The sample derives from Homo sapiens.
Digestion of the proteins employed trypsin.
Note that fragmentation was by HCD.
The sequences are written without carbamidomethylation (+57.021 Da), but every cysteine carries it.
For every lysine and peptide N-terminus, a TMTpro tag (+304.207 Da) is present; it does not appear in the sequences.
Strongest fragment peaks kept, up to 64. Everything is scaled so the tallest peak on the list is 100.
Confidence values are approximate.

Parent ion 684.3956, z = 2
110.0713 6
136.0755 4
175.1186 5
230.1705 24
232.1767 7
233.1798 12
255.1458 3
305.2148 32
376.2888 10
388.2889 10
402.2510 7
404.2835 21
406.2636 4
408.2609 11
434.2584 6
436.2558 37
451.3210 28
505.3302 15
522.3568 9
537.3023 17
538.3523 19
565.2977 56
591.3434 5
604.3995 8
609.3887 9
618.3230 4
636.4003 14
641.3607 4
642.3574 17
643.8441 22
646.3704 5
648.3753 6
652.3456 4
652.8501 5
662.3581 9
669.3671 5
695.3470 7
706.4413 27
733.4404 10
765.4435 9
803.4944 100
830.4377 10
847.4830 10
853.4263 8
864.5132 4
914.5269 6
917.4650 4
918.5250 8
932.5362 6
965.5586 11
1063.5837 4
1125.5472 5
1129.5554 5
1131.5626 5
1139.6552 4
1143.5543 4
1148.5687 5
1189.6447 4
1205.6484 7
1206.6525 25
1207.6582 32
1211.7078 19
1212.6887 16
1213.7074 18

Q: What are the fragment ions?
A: 451.3210 is y1 +K, 538.3523 is y2 +S, 609.3887 is y3 +A, 706.4413 is y4 +P, 803.4944 is y5 +P, 402.2510 is y5++, 932.5362 is y6 +E, 436.2558 is b1 +M, 565.2977 is b2 +E, 830.4377 is b5 +PPA, 917.4650 is b6 +S, 914.5269 is y6-H2O, 408.2609 is a1, 537.3023 is a2, 305.2148 is whole tag

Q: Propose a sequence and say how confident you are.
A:
- MEPPASK, confident, 99%